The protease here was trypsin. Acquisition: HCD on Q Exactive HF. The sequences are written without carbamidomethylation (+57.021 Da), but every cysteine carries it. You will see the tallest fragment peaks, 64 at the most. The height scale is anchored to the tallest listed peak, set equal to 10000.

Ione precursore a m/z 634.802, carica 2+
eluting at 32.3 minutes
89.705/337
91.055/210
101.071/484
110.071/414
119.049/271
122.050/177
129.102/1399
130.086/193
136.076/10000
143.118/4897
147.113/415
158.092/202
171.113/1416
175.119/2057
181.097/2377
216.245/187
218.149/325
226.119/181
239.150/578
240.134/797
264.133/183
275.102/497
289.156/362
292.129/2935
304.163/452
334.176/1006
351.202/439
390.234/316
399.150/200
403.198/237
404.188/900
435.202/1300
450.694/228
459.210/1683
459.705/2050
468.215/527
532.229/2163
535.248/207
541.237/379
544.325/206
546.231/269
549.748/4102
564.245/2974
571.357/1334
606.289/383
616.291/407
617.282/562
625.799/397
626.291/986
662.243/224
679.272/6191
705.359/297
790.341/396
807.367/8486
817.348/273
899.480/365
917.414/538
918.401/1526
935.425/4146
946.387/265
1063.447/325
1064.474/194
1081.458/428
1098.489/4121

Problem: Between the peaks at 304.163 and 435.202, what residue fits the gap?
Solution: The separation is 131.039, consistent with methionine (M) at residue mass 131.040.

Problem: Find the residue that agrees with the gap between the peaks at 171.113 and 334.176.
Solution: The distance between the peaks is 163.063, which fits the residue mass of tyrosine (Y), 163.063.

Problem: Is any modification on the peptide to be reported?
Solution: Nope.

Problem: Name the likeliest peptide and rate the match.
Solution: GIYQKDEMER, very high, 99%

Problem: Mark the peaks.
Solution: 175.119: y1; 304.163: y2; 435.202: y3; 564.245: y4; 679.272: y5; 807.367: y6; 404.188: y6^2+; 935.425: y7; 468.215: y7^2+; 1098.489: y8; 549.748: y8^2+; 606.289: y9^2+; 171.113: b2; 334.176: b3; 705.359: b6; 158.092: y1-17; 546.231: y4-18; 662.243: y5-17; 790.341: y6-17; 917.414: y7-18; 918.401: y7-17; 459.210: y7-18^2+; 459.705: y7-17^2+; 1081.458: y8-17; 541.237: y8-17^2+; 143.118: a2; 625.799: precursor-18^2+; 626.291: precursor-17^2+; 264.133: int YQ-28; 292.129: int YQ; 535.248: int YQKD; 101.071: Q immonium; 136.076: Y immonium

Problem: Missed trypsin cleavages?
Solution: 1 in total, after K5.

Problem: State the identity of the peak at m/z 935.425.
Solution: The peak at m/z 935.425 is the ion y7, which here means the last 7 residues (QKDEMER), charge 1+.

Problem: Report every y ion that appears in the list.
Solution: y1, y2, y3, y4, y5, y6, y7, y8 and y9.